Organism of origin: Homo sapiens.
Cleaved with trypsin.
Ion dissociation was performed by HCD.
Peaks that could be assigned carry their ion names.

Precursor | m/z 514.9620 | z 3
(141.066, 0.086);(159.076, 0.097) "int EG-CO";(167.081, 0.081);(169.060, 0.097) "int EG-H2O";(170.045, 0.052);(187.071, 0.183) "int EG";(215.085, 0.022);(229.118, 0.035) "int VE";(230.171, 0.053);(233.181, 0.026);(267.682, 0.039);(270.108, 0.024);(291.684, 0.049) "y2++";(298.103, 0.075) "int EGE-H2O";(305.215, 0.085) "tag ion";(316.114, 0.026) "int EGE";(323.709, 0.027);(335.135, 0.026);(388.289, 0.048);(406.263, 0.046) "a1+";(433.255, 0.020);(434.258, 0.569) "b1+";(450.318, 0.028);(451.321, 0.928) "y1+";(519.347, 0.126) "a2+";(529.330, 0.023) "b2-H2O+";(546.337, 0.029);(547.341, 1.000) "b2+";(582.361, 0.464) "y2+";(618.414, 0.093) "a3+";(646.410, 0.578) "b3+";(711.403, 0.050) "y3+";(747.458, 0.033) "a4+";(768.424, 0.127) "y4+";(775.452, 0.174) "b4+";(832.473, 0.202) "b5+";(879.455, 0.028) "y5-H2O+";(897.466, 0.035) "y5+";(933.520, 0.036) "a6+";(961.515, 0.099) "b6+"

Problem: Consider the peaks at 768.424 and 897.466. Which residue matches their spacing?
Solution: Taking the difference yields 129.042, in agreement with glutamate (E), residue mass 129.043.

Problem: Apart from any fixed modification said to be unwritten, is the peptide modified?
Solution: Yes. Present: a TMTpro tag on the N-terminus and a TMTpro tag on K8.

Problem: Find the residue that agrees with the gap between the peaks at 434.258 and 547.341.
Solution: The peaks are 113.083 apart, matching leucine or isoleucine (L/I) with residue mass 113.084.

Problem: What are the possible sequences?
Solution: [TMTpro]-ELVEGEMK[TMTpro]
Estimated confidence: confident, 99%

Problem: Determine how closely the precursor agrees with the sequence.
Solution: The m/z calculates to 514.9613, so the error is +1.4 ppm.